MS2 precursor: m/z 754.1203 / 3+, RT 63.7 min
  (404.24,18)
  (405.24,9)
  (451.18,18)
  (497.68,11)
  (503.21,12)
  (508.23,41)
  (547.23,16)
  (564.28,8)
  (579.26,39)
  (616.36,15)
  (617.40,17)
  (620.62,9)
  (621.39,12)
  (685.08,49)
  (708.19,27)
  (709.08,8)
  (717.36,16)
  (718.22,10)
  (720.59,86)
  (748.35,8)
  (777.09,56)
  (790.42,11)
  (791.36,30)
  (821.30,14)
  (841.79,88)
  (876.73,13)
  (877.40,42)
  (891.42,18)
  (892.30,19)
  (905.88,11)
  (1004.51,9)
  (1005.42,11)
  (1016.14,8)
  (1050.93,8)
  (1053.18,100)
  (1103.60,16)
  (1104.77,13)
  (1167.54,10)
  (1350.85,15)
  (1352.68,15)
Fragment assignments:
451.18 y1 +K[TMTpro]
508.23 y2 +G
579.26 y3 +A
708.19 y4 +E
821.30 y5 +L
892.30 y6 +A
1167.54 y8 +FQ
497.68 b3(2+) +[TMTpro]-QK[TMTpro]E
547.23 b4(2+) +V
685.08 b6(2+) +FQ
720.59 b7(2+) +A
777.09 b8(2+) +L
841.79 b9(2+) +E
877.40 b10(2+) +A
748.35 precursor-H2O(3+)
709.08 y4 isotope
Candidate: [TMTpro]-QK[TMTpro]EVFQALEAGK[TMTpro] (prob. 99%)
PTMs: a TMTpro tag on the N-terminus, a TMTpro tag on K2 and a TMTpro tag on K12 | Elemental formula: C84[13C]21H173N19[15N]6O28 | Calculated mass: 2259.3409 Da | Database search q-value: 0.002 | Source protein: Xin actin-binding repeat-containing protein 1 (XIRP1, Q702N8) | Organism: Homo sapiens | Order not fixed by the main ion series: Q1-E3, F5-Q6

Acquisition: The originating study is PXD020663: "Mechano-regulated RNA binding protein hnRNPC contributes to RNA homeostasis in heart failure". Species of origin: Homo sapiens. The proteins underwent trypsin digestion. Acquired on Orbitrap Fusion Lumos with CID. The fragment scans are low resolution (about ±0.5 m/z).